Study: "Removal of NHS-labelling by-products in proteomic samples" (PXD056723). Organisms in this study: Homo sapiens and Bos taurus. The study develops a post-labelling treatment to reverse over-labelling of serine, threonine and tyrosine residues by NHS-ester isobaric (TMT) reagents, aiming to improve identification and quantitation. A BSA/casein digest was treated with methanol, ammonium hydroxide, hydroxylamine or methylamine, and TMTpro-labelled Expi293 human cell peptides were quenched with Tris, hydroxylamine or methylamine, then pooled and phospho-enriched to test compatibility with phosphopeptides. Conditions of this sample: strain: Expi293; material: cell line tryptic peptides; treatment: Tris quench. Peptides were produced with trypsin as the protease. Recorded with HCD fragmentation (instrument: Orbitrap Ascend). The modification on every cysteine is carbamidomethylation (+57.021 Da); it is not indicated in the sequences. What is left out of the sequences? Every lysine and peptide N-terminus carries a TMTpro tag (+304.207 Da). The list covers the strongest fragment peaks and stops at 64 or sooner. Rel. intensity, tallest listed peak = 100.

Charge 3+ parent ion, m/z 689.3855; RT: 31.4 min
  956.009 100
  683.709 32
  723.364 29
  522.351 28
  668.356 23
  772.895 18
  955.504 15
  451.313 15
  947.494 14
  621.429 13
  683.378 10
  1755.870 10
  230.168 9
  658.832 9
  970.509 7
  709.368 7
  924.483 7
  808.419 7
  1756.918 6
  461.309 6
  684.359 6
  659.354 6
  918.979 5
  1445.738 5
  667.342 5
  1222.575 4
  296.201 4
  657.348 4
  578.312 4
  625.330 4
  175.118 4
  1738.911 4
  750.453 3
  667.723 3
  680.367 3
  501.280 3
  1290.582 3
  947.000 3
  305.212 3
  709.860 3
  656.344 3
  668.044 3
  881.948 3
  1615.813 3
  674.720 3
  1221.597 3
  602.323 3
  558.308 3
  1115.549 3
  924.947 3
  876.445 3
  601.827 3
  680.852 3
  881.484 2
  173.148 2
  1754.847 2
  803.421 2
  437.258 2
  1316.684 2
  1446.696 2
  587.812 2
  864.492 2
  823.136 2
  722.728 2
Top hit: RPGVTGENSNEVAK
ID confidence: 99%
Modified residues: only the fixed ones
Chemical formula: C75[13C]14H150N22[15N]4O29
Calculated monoisotopic mass: 2065.1413 Da
Share of listed intensity explained: 39%
Cleavages seen: 8 of 13
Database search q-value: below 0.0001
Peak identities: precursor-NH3+++ = 683.709 | b11++ = 723.364 | y2 = 522.351 | b12++ = 772.895 | y1 = 451.313 | y3 = 621.429 | precursor-H2O+++ = 683.378 | b10++ = 658.832 | b13++ = 808.419 | b1 = 461.309 | b11 = 1445.738 | y4 = 750.453 | b7++ = 501.280 | tag ion = 305.212 | b13 = 1615.813 | b8++ = 558.308 | b9++ = 601.827 | y13++ = 803.421 | b10 = 1316.684 | y5 = 864.492